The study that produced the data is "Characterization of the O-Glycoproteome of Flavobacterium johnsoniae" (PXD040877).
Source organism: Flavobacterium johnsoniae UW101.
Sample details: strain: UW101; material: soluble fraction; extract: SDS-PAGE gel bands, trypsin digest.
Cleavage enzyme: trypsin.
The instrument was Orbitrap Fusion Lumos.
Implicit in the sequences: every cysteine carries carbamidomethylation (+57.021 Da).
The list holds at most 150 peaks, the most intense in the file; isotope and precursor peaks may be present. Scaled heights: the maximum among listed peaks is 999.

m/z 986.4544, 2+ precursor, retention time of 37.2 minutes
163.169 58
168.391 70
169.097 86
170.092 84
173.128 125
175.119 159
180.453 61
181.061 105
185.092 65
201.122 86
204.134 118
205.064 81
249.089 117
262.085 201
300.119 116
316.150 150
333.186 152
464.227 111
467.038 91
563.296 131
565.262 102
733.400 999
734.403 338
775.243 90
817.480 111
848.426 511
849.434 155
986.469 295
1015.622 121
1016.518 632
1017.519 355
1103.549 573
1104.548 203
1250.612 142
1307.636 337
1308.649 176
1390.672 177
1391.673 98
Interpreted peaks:
- 175.119: y1
- 333.186: y3
- 464.227: y4
- 563.296: y5
- 733.400: y7
- 848.426: y8
- 1016.518: y10
- 1103.549: y11
- 1250.612: y12
- 1307.636: y13
- 201.122: b2
- 316.150: b3
- 1390.672: y14-CH4SO
- 173.128: a2
- 169.097: int PA
- 185.092: int SP
- 205.064: int M(ox)G
- 249.089: int TM(ox)
- 734.403: y7 iso1
- 849.434: y8 iso1
- 1017.519: y10 iso1
- 1104.548: y11 iso1
- 1308.649: y13 iso1
- 1391.673: y14-CH4SO iso1
Best candidate: SIDTTM(ox)GFSPAN(deam)GLVMGTR (99%)
Formula: C82H134N22O30S2
Calculated mass: 1970.9078 Da
Intensity explained: 79%
Cleavages seen: 12 of 18
From protein: Acetate kinase (ackA, A5FE24)
Taxon: Flavobacterium johnsoniae
Residues whose order the peaks leave open: S1-I2, T4-M6, P10-A11, G13-L14, G17-T18